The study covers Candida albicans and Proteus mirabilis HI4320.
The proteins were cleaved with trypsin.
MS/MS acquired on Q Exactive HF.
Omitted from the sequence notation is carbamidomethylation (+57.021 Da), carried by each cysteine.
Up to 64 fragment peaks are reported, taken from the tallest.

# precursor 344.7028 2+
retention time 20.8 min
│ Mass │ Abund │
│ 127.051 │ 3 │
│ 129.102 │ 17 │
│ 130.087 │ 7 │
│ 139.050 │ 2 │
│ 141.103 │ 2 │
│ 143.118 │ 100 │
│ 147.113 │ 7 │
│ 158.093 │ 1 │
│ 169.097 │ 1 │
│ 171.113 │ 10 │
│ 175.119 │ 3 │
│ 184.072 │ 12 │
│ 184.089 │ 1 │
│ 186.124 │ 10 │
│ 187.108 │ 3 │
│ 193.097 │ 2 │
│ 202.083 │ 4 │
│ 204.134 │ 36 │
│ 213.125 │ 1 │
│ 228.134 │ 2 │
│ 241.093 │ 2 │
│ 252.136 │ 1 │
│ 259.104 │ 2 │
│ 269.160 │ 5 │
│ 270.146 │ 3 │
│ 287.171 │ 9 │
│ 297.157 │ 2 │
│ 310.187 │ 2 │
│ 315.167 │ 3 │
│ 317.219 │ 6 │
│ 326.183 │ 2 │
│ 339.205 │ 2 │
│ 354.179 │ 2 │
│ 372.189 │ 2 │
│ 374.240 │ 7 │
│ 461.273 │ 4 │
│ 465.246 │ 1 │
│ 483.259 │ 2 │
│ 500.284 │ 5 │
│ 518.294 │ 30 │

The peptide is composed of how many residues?
Number of residues: 8.

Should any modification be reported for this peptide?
None to report.

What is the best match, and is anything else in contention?
GIGSGLGK [secure, 99%]

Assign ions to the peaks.
y(1)-H2O: 129.102
y(1)-NH3: 130.087
a(2): 143.118
y(1): 147.113
b(2): 171.113
int. GSG-H2O: 184.072
y(2)-H2O: 186.124
y(2)-NH3: 187.108
int. GSG: 202.083
y(2): 204.134
b(3): 228.134
a(4): 287.171
b(4)-H2O: 297.157
b(4): 315.167
y(3): 317.219
b(5)-H2O: 354.179
b(5): 372.189
y(4): 374.240
y(5): 461.273
y(6)-H2O: 500.284
y(6): 518.294

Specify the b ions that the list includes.
b2, b3, b4 and b5.